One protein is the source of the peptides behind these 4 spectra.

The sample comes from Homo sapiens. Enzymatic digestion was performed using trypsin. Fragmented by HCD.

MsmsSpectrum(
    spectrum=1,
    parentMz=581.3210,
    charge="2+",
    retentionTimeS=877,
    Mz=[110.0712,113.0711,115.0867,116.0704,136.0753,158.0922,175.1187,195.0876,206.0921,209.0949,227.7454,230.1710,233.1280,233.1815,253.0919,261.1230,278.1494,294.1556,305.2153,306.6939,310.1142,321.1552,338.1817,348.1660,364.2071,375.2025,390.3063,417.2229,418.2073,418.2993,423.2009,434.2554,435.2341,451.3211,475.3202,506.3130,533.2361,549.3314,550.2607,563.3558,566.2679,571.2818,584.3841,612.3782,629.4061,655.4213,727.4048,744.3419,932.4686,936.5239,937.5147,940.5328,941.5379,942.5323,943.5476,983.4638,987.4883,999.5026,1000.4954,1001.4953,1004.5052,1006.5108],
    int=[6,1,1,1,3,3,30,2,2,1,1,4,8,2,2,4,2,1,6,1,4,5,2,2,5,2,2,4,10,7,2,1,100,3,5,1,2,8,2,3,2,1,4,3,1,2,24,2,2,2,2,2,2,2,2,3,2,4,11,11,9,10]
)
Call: (tmtpro)-LGHDPYR
Conf.: 0.99
Fragment annotation: y(1) at 175.1187, y(2) at 338.1817, y(3) at 435.2341, y(4) at 550.2607, y(6) at 744.3419, b(1) at 418.2993, b(2) at 475.3202, b(3) at 612.3782, b(4) at 727.4048, b(4)(2+) at 364.2071, y(1)-NH3 at 158.0922, y(2)-NH3 at 321.1552, y(3)-H2O at 417.2229, y(3)-NH3 at 418.2073, y(4)-NH3 at 533.2361, a(1) at 390.3063, a(3) at 584.3841, internal GH at 195.0876, internal PY-CO at 233.1280, internal HD at 253.0919, internal PY at 261.1230, internal GHD at 310.1142, imm H at 110.0712, imm Y at 136.0753, whole tag at 305.2153

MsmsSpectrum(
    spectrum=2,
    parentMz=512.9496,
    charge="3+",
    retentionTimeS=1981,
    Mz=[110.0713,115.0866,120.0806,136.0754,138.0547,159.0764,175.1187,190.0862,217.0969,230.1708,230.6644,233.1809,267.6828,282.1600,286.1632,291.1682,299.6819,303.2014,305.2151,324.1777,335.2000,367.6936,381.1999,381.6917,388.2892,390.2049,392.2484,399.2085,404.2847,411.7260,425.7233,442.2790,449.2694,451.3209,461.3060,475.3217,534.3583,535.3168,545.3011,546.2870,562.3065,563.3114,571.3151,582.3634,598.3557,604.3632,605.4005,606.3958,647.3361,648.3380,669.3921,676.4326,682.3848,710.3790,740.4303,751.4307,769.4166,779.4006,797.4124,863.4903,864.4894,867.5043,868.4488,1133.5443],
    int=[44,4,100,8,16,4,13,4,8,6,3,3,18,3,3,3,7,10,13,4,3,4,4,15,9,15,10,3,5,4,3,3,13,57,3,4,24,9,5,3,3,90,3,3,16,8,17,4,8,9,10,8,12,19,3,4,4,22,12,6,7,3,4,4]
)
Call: (tmtpro)-SGNFSAAM(ox)K(tmtpro)
Conf.: 0.99
Fragment annotation: y(1) at 451.3209, y(2) at 598.3557, y(2)(2+) at 299.6819, y(3) at 669.3921, y(3)(2+) at 335.2000, y(4) at 740.4303, b(1) at 392.2484, b(2) at 449.2694, b(3) at 563.3114, b(4) at 710.3790, b(5) at 797.4124, b(6) at 868.4488, y(2)-CH4SO at 534.3583, y(2)-CH4SO(2+) at 267.6828, y(2)-NH3(2+) at 291.1682, y(3)-CH4SO(2+) at 303.2014, y(4)-CH4SO at 676.4326, b(3)-H2O at 545.3011, b(3)-NH3 at 546.2870, b(5)-H2O at 779.4006, a(3) at 535.3168, a(4) at 682.3848, a(5) at 769.4166, internal SA at 159.0764, imm F at 120.0806, whole tag at 305.2151

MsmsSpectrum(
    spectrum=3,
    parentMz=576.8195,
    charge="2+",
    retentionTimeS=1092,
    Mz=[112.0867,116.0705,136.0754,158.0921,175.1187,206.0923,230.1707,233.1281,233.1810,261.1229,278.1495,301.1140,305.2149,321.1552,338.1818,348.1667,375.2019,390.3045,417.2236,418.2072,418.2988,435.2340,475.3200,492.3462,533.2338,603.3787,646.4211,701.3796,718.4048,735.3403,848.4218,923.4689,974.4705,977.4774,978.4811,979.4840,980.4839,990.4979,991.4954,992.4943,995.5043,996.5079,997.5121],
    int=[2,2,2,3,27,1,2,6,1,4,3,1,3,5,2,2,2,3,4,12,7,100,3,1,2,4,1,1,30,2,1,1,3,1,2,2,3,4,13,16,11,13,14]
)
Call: (tmtpro)-LGQDPYR
Conf.: 0.99
Fragment annotation: y(1) at 175.1187, y(2) at 338.1818, y(3) at 435.2340, y(6) at 735.3403, b(1) at 418.2988, b(2) at 475.3200, b(3) at 603.3787, b(4) at 718.4048, y(1)-NH3 at 158.0921, y(2)-NH3 at 321.1552, y(3)-H2O at 417.2236, y(3)-NH3 at 418.2072, y(4)-NH3 at 533.2338, b(4)-NH3 at 701.3796, a(1) at 390.3045, internal PY-CO at 233.1281, internal PY at 261.1229, internal GQD at 301.1140, imm R-NH3 at 112.0867, imm Y at 136.0754, whole tag at 305.2149

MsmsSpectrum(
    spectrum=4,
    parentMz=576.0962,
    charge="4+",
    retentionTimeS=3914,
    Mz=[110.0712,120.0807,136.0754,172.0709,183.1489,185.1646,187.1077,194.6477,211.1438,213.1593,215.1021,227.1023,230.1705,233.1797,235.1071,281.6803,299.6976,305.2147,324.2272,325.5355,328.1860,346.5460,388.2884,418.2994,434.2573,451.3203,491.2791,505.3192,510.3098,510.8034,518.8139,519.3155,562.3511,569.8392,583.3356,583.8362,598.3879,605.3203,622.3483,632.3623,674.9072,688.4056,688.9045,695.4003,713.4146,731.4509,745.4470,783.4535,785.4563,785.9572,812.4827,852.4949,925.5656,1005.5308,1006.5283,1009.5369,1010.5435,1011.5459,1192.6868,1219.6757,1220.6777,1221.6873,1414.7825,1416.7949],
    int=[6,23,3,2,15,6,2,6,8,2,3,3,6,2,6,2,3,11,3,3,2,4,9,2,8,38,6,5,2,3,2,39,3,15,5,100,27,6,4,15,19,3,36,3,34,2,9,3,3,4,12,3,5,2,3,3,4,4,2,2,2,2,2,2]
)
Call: (tmtpro)-EGNK(tmtpro)EPILVDFK(tmtpro)
Conf.: 0.99
Fragment annotation: y(1) at 451.3203, y(2) at 598.3879, y(2)(2+) at 299.6976, y(3) at 713.4146, y(4) at 812.4827, y(5) at 925.5656, b(1) at 434.2573, b(2) at 491.2791, b(3) at 605.3203, b(4)(2+) at 519.3155, b(5)(2+) at 583.8362, b(6)(2+) at 632.3623, b(7)(2+) at 688.9045, b(8)(2+) at 745.4470, b(10)(2+) at 852.4949, y(3)-H2O at 695.4003, b(4)-H2O(2+) at 510.3098, b(4)-NH3(2+) at 510.8034, internal GN at 172.0709, internal PI-CO at 183.1489, internal LV-CO at 185.1646, internal VD-CO at 187.1077, internal PI at 211.1438, internal LV at 213.1593, internal VD at 215.1021, internal EP at 227.1023, internal PIL at 324.2272, internal LVD at 328.1860, internal K(tmtpro)E at 562.3511, imm F at 120.0807, whole tag at 305.2147

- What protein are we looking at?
  Protein SON (SON, P18583).